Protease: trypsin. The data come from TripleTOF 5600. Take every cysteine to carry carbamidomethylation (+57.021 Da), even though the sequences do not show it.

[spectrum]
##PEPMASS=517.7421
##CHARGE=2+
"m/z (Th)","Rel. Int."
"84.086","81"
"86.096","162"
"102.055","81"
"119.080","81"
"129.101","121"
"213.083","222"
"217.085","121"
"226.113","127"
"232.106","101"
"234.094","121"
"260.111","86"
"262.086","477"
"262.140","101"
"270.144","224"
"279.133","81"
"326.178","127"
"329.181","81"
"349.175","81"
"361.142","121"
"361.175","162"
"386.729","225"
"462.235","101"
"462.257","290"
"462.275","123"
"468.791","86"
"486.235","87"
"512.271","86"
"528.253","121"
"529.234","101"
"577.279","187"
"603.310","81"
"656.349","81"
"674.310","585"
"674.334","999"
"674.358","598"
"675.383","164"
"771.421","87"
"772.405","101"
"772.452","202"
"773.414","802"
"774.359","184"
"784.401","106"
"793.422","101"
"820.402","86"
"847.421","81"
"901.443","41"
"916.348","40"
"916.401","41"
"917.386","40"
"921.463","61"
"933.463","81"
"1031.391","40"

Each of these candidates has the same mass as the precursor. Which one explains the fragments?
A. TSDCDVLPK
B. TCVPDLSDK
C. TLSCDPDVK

B fits best.

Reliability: 0.99
Matched peaks:
86.096: imm. L/I
129.101: y1-H2O
234.094: a2
262.086: b2
262.140: y2
349.175: y3
462.257: y4
577.279: y5
674.334: y6
773.414: y7
916.401: y8-NH3